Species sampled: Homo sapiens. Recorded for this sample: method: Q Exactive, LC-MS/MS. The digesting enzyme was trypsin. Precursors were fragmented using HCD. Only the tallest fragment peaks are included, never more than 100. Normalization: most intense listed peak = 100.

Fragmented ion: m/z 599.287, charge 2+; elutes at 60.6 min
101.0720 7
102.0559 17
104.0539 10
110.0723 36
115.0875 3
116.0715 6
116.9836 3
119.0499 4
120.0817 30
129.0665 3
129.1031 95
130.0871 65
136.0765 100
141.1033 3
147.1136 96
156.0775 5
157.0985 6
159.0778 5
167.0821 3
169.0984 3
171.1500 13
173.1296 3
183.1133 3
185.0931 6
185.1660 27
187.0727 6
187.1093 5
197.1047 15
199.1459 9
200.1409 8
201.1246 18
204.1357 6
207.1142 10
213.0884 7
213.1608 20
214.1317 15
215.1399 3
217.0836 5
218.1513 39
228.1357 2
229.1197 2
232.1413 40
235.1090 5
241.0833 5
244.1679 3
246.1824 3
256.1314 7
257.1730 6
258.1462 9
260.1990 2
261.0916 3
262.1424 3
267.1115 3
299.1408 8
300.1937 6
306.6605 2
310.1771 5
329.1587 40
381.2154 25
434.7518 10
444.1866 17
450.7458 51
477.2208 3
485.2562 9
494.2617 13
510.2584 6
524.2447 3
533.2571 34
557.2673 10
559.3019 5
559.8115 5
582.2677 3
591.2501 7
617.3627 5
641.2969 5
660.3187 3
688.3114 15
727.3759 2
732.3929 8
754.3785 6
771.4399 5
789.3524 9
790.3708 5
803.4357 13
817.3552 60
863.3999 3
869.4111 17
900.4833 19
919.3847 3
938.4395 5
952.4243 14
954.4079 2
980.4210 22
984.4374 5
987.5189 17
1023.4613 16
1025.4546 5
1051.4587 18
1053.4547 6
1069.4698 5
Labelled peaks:
147.1136  y1 +K
218.1513  y2 +A
381.2154  y3 +Y
510.2584  y4 +E
641.2969  y5 +M
754.3785  y6 +L
869.4111  y7 +D
984.4374  y8 +N(deam)
214.1317  b2 +GR
329.1587  b3 +N(deam)
444.1866  b4 +D
557.2673  b5 +L
688.3114  b6 +M
817.3552  b7 +E
980.4210  b8 +Y
1051.4587  b9 +A
129.1031  y1-H2O
130.0871  y1-NH3
200.1409  y2-H2O
201.1246  y2-NH3
197.1047  b2-NH3
660.3187  a6
952.4243  a8
1023.4613  a9
207.1142  YA-CO internal
229.1197  DL internal
235.1090  YA internal
261.0916  ME internal
102.0559  imm. E
104.0539  imm. M
136.0765  imm. Y
Suggested sequence: GRN(deam)DLMEYAK
ID confidence: near certain, 99%
Monoisotopic mass: 1196.5496 Da
Intensity explained: 57%
Bonds covered: 8 of 9
Species: Homo sapiens
Observed mass: 1196.559 Da
Residues whose order the peaks leave open: G1-R2